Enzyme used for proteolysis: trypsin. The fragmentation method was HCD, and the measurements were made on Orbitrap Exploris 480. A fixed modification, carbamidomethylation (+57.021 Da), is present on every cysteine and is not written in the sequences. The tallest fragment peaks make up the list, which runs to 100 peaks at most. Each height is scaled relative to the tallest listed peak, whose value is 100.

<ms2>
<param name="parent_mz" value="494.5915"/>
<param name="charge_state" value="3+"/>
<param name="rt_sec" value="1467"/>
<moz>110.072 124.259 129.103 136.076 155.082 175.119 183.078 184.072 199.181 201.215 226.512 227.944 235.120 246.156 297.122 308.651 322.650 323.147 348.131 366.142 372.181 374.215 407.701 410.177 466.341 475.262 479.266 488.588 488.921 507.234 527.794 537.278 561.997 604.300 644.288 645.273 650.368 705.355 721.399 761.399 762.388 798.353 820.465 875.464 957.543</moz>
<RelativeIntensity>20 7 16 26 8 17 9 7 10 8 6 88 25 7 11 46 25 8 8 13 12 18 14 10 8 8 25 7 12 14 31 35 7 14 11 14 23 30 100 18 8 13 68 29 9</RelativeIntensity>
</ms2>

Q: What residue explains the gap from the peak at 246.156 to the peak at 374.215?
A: Peak-to-peak difference 128.059; matches glutamine (Q), residue mass 128.059.

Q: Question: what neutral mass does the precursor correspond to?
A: A neutral mass of 1480.753 Da follows from (m/z − 1.00728) × 3.

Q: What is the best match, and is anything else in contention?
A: QANNPHVALYQAR (prob. 0.99)

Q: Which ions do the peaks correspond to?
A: 175.119 [y1], 246.156 [y2], 374.215 [y3], 537.278 [y4], 650.368 [y5], 721.399 [y6], 820.465 [y7], 479.266 [y8 2+], 527.794 [y9 2+], 183.078 [b2-NH3], 297.122 [b3-NH3], 410.177 [b4-H2O], 507.234 [b5-H2O], 644.288 [b6-H2O], 645.273 [b6-NH3], 322.650 [b6-H2O 2+], 372.181 [b7-H2O 2+], 407.701 [b8-H2O 2+], 488.588 [precursor-H2O 3+], 488.921 [precursor-NH3 3+], 235.120 [int(PH)], 110.072 [imm H], 136.076 [imm Y]

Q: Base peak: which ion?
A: You are looking at y6 at m/z 721.399, which corresponds to the last 6 residues (ALYQAR), charge 1+.

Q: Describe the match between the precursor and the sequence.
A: Expected m/z 494.5918; deviation -0.6 ppm.